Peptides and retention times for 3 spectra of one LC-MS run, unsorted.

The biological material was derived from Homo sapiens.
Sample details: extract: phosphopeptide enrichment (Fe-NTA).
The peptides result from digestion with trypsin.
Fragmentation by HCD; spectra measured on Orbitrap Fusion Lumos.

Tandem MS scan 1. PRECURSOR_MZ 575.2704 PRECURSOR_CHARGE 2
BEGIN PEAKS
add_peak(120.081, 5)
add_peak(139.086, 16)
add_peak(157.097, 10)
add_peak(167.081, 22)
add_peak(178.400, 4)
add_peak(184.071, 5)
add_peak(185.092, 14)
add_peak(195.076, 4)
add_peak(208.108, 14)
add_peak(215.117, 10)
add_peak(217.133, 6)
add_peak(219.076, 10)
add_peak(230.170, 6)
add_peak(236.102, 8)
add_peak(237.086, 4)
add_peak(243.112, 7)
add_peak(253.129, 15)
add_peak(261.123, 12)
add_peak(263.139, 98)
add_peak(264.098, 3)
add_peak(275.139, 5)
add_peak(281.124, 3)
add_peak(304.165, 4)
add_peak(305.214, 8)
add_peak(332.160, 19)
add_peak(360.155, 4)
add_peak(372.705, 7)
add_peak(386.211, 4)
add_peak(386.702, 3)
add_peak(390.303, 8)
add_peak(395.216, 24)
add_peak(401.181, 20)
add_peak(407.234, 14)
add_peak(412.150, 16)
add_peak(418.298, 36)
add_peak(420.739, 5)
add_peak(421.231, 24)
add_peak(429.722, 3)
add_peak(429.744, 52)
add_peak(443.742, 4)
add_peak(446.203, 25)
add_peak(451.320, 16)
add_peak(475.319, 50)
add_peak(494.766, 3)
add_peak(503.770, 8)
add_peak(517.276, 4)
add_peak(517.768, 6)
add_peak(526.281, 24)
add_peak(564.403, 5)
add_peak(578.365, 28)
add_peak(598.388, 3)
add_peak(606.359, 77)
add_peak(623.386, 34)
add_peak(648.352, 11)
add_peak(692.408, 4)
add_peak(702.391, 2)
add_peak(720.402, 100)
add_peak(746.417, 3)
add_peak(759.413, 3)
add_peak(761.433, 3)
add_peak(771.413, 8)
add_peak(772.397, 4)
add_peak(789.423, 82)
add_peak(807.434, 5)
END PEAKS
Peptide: (+304.21)-LGMNS(+79.97)PF
Reliability: 98%
Ions assigned: y2 (263.139); b1 (418.298); b2 (475.319); b3 (606.359); b4 (720.402); y3-98 (332.160); y4-98 (446.203); b4-18 (702.391); b5-98 (789.423); a1 (390.303); a3 (578.365); a4 (692.408); prec-98(2+) (526.281); imm. F (120.081); tag ion (305.214)
tR = 73.7 min

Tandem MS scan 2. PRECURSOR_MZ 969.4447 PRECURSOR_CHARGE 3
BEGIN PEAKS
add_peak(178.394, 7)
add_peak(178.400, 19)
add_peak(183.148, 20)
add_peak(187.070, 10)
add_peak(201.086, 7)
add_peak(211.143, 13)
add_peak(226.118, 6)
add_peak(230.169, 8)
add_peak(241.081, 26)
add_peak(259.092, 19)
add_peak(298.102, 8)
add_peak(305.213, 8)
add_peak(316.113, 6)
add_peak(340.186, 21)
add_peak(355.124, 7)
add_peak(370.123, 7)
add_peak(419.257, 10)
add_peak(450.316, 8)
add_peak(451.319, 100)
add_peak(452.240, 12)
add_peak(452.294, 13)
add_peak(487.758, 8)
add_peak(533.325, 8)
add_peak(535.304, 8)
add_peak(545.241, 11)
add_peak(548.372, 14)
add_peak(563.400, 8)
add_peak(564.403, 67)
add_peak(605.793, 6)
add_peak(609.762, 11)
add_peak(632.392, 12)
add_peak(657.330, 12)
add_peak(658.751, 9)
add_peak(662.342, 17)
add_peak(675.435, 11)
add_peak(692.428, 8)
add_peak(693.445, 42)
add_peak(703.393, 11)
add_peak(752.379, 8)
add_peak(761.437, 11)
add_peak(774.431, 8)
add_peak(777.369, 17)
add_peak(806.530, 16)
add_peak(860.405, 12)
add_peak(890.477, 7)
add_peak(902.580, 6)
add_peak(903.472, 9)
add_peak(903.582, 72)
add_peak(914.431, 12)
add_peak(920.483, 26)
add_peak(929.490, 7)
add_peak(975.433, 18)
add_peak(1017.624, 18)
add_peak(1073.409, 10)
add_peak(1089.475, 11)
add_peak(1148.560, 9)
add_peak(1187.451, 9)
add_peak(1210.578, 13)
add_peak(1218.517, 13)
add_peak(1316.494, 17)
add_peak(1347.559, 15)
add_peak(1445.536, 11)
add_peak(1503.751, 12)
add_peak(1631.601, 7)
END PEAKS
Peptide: (+304.21)-NGGEDT(+79.97)DNEEGEEENPLEIK(+304.21)
Reliability: 99%
Ions assigned: y1 (451.319); y2 (564.403); y3 (693.445); y4 (806.530); y5 (903.582); y5(2+) (452.294); y6 (1017.624); b1 (419.257); b4 (662.342); b5 (777.369); b7 (1073.409); b8 (1187.451); b9 (1316.494); b10 (1445.536); b12 (1631.601); y3-18 (675.435); b6-98 (860.405); b7-98 (975.433); b8-98 (1089.475); b9-98 (1218.517); b10-98 (1347.559); int PL-28 (183.148); int GE (187.070); int PL (211.143); int EE-18 (241.081); int EE (259.092); int EEG-18 (298.102); int EEG (316.113); int PLE (340.186); tag ion (305.213)
tR = 59.4 min

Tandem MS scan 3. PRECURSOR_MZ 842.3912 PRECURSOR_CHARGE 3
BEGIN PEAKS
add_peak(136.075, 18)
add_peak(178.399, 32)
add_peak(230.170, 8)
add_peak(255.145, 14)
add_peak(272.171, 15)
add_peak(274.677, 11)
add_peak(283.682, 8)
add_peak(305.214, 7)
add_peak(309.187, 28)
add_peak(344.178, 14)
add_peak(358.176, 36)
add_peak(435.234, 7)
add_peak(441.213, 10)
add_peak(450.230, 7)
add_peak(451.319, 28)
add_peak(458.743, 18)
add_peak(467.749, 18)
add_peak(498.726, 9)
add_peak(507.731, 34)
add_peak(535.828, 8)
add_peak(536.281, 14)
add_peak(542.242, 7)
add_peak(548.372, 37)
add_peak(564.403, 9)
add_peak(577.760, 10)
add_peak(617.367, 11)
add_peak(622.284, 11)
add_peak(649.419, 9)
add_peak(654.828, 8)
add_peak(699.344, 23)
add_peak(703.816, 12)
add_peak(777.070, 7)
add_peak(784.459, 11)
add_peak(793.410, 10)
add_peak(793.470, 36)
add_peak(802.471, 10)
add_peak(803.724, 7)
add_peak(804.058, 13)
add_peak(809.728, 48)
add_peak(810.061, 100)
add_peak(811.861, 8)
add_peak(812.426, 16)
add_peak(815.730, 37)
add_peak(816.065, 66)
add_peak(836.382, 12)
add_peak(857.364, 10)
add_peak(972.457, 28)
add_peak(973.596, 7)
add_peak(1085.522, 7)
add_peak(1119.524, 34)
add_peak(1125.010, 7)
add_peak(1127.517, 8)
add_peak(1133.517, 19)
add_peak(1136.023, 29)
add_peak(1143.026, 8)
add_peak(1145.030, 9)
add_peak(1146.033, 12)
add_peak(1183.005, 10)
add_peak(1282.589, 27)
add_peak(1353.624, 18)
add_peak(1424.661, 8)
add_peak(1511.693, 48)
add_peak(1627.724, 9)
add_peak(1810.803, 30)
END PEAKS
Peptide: (+304.21)-SRS(+79.97)PSDSAAYFC(+57.02)IYTYPR
Reliability: 95%
Ions assigned: y2 (272.171); y3 (435.234); y4 (536.281); y5 (699.344); y6 (812.426); y7 (972.457); y8 (1119.524); y9 (1282.589); y10 (1353.624); y11 (1424.661); y12 (1511.693); y15 (1810.803); b2(2+) (274.677); b3(2+) (358.176); b6(2+) (507.731); b9(2+) (622.284); b10(2+) (703.816); b12(2+) (857.364); y2-17 (255.145); b3-98 (617.367); b3-98(2+) (309.187); b5-18(2+) (441.213); b6-98(2+) (458.743); b6-18(2+) (498.726); b7-18(2+) (542.242); b8-18(2+) (577.760); b10-98(2+) (654.828); prec-98(3+) (809.728); prec-18(3+) (836.382); imm. Y (136.075); tag ion (305.214); prec-98(3+) isotope (810.061)
tR = 70.3 min